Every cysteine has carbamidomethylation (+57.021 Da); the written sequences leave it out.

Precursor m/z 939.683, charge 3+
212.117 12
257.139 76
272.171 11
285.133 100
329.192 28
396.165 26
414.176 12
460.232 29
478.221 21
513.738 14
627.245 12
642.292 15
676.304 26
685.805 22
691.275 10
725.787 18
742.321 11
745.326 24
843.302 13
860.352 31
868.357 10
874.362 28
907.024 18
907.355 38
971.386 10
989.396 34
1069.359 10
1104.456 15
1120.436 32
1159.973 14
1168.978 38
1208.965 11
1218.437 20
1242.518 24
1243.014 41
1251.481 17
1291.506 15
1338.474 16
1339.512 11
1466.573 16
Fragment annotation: a2 = 257.139 | y2 = 272.171 | b2 = 285.133 | y3 = 329.192 | b3-H2O = 396.165 | b3 = 414.176 | y4 = 460.232 | b9-H3PO4++ = 478.221 | b10-H3PO4++ = 513.738 | b11++ = 627.245 | b13-H3PO4++ = 642.292 | y6 = 676.304 | b14-H3PO4++ = 685.805 | b13++ = 691.275 | b14-H2O++ = 725.787 | y7-H3PO4 = 745.326 | y7 = 843.302 | y8-H3PO4 = 860.352 | precursor-H3PO4+++ = 907.024 | precursor-H3PO4+++ isotope = 907.355 | y9-H3PO4 = 989.396 | y9-H2O = 1069.359 | y10-H3PO4 = 1120.436 | y11-H3PO4 = 1251.481 | y24-H3PO4++ = 1291.506 | y14-H3PO4 = 1466.573
Candidates, best first:
#1 HFESTGRAS[+79.9663]AEGASMMEDS[+79.9663]SEMGPR 0.45
#2 HFES[+79.9663]TGRASAEGASMMEDS[+79.9663]SEMGPR 0.35
#3 HFEST[+79.9663]GRASAEGASMMEDS[+79.9663]SEMGPR 0.10
The fragments leave the site open.
Observed mass: 2816.027 Da

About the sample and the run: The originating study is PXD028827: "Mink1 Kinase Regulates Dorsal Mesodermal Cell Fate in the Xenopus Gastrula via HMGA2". Sample origin: Xenopus tropicalis. The spectra were recorded on LTQ Orbitrap Elite.